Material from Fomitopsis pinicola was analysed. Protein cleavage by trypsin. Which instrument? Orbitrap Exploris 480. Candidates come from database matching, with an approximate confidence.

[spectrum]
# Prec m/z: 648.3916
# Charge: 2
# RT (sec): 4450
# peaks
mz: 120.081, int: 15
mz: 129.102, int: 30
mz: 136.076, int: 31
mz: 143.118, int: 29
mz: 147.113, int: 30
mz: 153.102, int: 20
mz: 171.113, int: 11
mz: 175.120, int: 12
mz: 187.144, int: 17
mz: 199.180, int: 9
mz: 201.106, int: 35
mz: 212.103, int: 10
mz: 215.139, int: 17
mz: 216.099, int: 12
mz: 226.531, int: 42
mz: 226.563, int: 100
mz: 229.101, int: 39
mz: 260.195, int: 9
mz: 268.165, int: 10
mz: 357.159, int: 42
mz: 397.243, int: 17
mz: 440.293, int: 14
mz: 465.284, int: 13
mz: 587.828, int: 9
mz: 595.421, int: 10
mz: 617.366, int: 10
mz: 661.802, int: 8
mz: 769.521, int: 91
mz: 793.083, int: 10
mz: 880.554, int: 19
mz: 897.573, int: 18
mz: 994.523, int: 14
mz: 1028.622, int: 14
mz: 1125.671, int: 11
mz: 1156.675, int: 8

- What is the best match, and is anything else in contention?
  GLPMQPTVVLLK - near certain

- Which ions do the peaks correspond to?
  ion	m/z
y1-H2O	129.102
a2	143.118
y1	147.113
b2-H2O	153.102
b2	171.113
y2	260.195
b3	268.165
internal-PMQ	357.159
internal-PTVV	397.243
y8-H2O^2	440.293
y7	769.521
y8-NH3	880.554
y8	897.573
y9	1028.622
y10	1125.671

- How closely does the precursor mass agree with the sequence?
  Taking 648.3914 as the calculated m/z, the error equals +0.3 ppm.

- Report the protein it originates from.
  T-complex protein 1 subunit eta (DAEQUDRAFT_662641, A0A165TCB5, Daedalea quercina), residues 4 to 15 (not unique: other genes encoding it, 1).

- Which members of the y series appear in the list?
  y1, y2, y7, y8, y9 and y10.

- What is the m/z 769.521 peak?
  The signal at m/z 769.521 corresponds to y7, namely the last 7 residues (PTVVLLK), charge 1+.